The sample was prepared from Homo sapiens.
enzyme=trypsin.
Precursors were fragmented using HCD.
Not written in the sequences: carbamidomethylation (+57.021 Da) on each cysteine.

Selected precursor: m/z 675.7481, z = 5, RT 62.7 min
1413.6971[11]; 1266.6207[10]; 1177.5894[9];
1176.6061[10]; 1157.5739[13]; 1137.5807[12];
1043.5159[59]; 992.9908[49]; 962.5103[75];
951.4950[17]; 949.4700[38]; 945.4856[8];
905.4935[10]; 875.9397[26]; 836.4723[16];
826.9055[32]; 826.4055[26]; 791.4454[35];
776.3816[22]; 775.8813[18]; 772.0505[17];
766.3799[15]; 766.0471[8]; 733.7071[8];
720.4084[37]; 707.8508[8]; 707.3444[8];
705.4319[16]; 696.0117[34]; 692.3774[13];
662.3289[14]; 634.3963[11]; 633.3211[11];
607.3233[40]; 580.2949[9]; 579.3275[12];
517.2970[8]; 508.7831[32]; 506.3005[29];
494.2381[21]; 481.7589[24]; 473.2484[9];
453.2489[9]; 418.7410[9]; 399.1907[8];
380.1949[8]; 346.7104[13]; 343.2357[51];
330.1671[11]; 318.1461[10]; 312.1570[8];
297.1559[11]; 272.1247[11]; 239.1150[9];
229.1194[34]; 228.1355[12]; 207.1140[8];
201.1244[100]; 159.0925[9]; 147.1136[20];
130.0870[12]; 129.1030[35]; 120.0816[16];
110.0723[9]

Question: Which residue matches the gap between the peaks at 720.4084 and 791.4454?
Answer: Observed 71.0370, residue mass 71.0371, matched to alanine (A).

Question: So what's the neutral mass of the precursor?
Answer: M = (m/z − 1.00728) × 5 = 3373.704 Da.

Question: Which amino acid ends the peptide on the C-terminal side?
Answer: Lysine (K).

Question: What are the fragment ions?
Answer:
- 147.1136: y1 +K
- 343.2357: y3 +PV
- 506.3005: y4 +Y
- 634.3963: y5 +K
- 705.4319: y6 +A
- 836.4723: y7 +M
- 418.7410: y7++
- 951.4950: y8 +D
- 1137.5807: y9 +W
- 1266.6207: y10 +E
- 1413.6971: y11 +F
- 707.3444: y11++
- 775.8813: y12++ +H
- 826.4055: y13++ +T
- 875.9397: y14++ +V
- 949.4700: y15++ +F
- 633.3211: y15+++
- 992.9908: y16++ +S
- 662.3289: y16+++
- 1043.5159: y17++ +T
- 696.0117: y17+++
- 733.7071: y18+++ +L
- 1157.5739: y19++ +D
- 772.0505: y19+++
- 228.1355: b2 +VQ
- 494.2381: b4 +EH
- 607.3233: b5 +L
- 720.4084: b6 +L
- 791.4454: b7 +A
- 905.4935: b8 +N
- 453.2489: b8++
- 962.5103: b9 +G
- 481.7589: b9++
- 1176.6061: b11 +VD
- 129.1030: y1-H2O
- 130.0870: y1-NH3
- 945.4856: b9-NH3
- 473.2484: b9-NH3++
- 580.2949: b11-NH3++
- 579.3275: a5
- 201.1244: VT internal
- 229.1194: DL internal
- 239.1150: TH internal
- 272.1247: GVD internal
- 312.1570: DLT-H2O internal
- 330.1671: DLT internal
- 380.1949: EHL internal
- 110.0723: imm. H
- 120.0816: imm. F
- 159.0925: imm. W
- 707.8508: y11++ iso1
- 776.3816: y12++ iso1
- 826.9055: y13++ iso1

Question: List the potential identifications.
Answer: VQEHLLANGVDLTSFVTHFEWDMAKYPVK - 0.99